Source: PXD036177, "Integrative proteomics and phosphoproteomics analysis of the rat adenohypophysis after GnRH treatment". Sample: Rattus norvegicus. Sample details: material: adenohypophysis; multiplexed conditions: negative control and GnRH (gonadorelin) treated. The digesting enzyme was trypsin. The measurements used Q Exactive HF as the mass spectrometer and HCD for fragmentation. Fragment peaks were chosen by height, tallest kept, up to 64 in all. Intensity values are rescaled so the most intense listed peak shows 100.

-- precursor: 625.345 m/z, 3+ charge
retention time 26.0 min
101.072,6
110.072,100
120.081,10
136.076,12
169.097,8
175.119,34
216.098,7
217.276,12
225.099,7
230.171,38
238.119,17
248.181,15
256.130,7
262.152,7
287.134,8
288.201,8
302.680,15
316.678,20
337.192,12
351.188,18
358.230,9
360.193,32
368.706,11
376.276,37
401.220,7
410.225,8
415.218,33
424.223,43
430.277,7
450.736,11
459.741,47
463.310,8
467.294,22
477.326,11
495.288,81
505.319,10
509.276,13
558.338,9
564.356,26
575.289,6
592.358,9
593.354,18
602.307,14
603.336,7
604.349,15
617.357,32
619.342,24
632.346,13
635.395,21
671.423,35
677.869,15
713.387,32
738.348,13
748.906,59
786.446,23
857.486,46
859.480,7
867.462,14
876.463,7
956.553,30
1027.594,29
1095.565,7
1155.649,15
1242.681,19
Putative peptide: (tmt)-AGHHSQAVADLQAALR
Probability: 99%
Not ruled out: nothing close
Modifications: a TMT 6/10/11-plex tag on the N-terminus
Molecular formula: C77[13C]4H133N26[15N]O24
Intensity explained: 63%
Bonds covered: 13 of 15
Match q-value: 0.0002
Neutral mass: 1873.013 Da
Peaks accounted for:
101.072,6 <immonium Q>
110.072,100 <immonium H>
120.081,10 <?>
136.076,12 <?>
169.097,8 <?>
175.119,34 <y1+>
216.098,7 <internal SQ>
217.276,12 <?>
225.099,7 <internal HS>
230.171,38 <whole tag>
238.119,17 <?>
248.181,15 <?>
256.130,7 <?>
262.152,7 <?>
287.134,8 <internal SQA>
288.201,8 <y2+>
302.680,15 <?>
316.678,20 <b4++>
337.192,12 <?>
351.188,18 <b5-H2O++>
358.230,9 <b2+>
360.193,32 <b5++>
368.706,11 <?>
376.276,37 <?>
401.220,7 <?>
410.225,8 <?>
415.218,33 <b6-H2O++>
424.223,43 <b6++>
430.277,7 <y4+>
450.736,11 <b7-H2O++>
459.741,47 <b7++>
463.310,8 <?>
467.294,22 <a3+>
477.326,11 <?>
495.288,81 <b3+>
505.319,10 <?>
509.276,13 <b8++>
558.338,9 <y5+>
564.356,26 <?>
575.289,6 <?>
592.358,9 <?>
593.354,18 <?>
602.307,14 <b10++>
603.336,7 <?>
604.349,15 <a4+>
617.357,32 <?>
619.342,24 <parent-H2O+++>
632.346,13 <b4+>
635.395,21 <?>
671.423,35 <y6+>
677.869,15 <?>
713.387,32 <?>
738.348,13 <?>
748.906,59 <?>
786.446,23 <y7+>
857.486,46 <y8+>
859.480,7 <?>
867.462,14 <?>
876.463,7 <?>
956.553,30 <y9+>
1027.594,29 <y10+>
1095.565,7 <?>
1155.649,15 <y11+>
1242.681,19 <y12+>